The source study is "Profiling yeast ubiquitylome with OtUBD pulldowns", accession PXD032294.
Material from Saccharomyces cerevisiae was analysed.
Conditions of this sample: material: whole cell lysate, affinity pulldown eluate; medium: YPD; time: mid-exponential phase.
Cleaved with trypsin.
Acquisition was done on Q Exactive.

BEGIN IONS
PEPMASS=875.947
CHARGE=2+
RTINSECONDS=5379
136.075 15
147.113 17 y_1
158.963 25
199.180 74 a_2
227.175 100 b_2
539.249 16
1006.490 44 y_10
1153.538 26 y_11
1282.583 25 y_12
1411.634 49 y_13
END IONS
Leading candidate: LIIEEFGKEGNSTGEK [90%]
Modified residues: none
Theoretical neutral mass: 1749.8785 Da
Cleavages seen: 6 of 15
From protein: [NU+] prion formation protein 1 (NEW1, Q08972)
Residues: 163-178
Protein's organism: Saccharomyces cerevisiae
Order not shown by the fragments: G7-E15